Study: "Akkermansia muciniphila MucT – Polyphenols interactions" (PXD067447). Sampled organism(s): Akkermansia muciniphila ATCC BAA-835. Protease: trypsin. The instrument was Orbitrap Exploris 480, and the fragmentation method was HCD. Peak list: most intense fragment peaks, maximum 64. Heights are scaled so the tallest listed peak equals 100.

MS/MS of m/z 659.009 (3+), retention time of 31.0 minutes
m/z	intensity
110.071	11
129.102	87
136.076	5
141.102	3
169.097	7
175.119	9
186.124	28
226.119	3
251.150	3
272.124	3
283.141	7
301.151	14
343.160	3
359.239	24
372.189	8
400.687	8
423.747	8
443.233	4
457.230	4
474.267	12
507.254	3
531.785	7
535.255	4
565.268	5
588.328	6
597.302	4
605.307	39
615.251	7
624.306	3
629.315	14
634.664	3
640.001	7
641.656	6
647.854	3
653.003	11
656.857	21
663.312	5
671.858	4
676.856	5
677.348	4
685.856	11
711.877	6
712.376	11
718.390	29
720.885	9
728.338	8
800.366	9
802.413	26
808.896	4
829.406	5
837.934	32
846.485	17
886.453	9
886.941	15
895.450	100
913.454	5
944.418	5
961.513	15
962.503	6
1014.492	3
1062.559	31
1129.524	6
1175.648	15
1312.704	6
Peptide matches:
1) GKDAYQHLTDKIMDAIR	99%
Elemental formula: C85H139N25O27S
Theoretical neutral mass: 1973.9993 Da
Matched intensity: 81%
Bonds covered: 15 of 16
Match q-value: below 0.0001
Taxon: Akkermansia muciniphila
Fragment assignments: 895.450 y15^2, 605.307 y5, 837.934 y14^2, 1062.559 y9, 718.390 y6, 186.124 b2, 802.413 y13^2, 359.239 y3, 656.857 y11^2, 846.485 y7, 886.941 y15-NH3^2, 1175.648 y10, 961.513 y8, 301.151 b3, 629.315 b11^2, 474.267 y4, 712.376 y12-NH3^2, 653.003 precursor-H2O^3, 685.856 b12^2, 110.071 imm H, 175.119 y1, 800.366 b7, 720.885 y12^2, 886.453 y15-H2O^2, 400.687 b7^2, 423.747 y7^2, 372.189 b4, 640.001 y16^3, 531.785 y9^2, 169.097 b2-NH3, 283.141 b3-H2O, 1312.704 y11, 711.877 y12-H2O^2, 1129.524 b10, 588.328 y10^2, 565.268 b10^2, 913.454 b8, 663.312 b6, 136.076 imm Y, 676.856 b12-H2O^2, 808.896 b14^2, 457.230 b8^2, 677.348 b12-NH3^2, 535.255 b5, 597.302 y15^3, 507.254 a5, 647.854 y11-H2O^2, 251.150 HL internal, 1014.492 b9